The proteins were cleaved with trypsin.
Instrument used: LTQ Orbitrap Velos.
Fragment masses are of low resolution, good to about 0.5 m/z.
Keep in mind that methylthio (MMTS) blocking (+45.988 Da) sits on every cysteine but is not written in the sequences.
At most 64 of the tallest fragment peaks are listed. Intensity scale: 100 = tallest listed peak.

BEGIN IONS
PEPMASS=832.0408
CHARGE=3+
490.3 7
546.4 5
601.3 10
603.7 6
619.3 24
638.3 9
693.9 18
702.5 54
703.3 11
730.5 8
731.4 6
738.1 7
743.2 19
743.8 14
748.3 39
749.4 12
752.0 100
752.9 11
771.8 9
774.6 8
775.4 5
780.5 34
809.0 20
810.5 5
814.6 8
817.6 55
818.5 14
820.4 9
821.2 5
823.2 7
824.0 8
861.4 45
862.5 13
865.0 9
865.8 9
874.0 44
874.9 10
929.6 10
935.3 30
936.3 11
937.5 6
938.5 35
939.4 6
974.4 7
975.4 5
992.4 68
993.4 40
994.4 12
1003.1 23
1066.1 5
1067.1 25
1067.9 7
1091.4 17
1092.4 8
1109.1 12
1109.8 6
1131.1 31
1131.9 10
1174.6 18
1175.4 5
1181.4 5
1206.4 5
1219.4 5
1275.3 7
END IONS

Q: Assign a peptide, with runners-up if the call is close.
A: NYDIHYEPDQQVMLEEQQSK
Estimated confidence: 0.99
Competing matches: n/a

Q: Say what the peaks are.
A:
y4	490.3
y9^2	546.4
y10-18^2 or y5-18	601.3
y5	619.3
b10^2	638.3
b11^2	702.5
y6	748.3
y6 13C	749.4
b12^2	752.0
y13^2	780.5
b13^2	817.6
y7	861.4
y7 13C	862.5
b14-18^2	865.0
b14^2	874.0
b7	935.3
b7 13C	936.3
b15^2	938.5
y8-18	974.4
y8	992.4
y8 13C	993.4
b16^2	1003.1
b17^2	1067.1
y9	1091.4
y9 13C	1092.4
y18^2	1109.1
b18^2	1131.1
b19^2	1174.6
y19-18^2	1181.4
y10	1219.4
b10	1275.3

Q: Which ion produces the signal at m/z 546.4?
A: The peak at m/z 546.4 is the ion y9^2, which here means the last 9 residues (VMLEEQQSK), charge 2+.

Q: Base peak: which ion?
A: m/z: 752.0 | Ion: b12^2 | Description: the first 12 residues (NYDIHYEPDQQV), charge 2+

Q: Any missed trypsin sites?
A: No missed cleavages.

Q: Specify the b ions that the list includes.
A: b7, b10, b11, b12, b13, b14, b15, b16, b17, b18 and b19.